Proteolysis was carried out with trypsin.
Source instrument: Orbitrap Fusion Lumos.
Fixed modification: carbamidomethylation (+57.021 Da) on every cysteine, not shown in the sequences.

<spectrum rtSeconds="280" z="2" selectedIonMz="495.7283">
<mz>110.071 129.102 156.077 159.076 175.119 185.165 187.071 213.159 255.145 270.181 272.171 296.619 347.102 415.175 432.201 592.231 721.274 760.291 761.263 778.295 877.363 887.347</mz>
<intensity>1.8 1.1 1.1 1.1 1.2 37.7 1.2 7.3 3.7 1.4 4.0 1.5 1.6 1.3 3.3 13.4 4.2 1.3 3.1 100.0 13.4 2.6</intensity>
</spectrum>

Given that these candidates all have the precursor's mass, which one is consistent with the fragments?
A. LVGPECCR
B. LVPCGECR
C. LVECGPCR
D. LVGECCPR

Result: D, LVGECCPR. The matched b and y ions number 6 for A, 4 for B, 5 for C and 10 for D.

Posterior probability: 99%
Annotated peaks: int. GE-CO (159.076); y1 (175.119); a2 (185.165); int. GE (187.071); b2 (213.159); y2-NH3 (255.145); b3 (270.181); y2 (272.171); y4^2 (296.619); int. GEC (347.102); y3-NH3 (415.175); y3 (432.201); y4 (592.231); y5 (721.274); y6-H2O (760.291); y6-NH3 (761.263); y6 (778.295); y7 (877.363)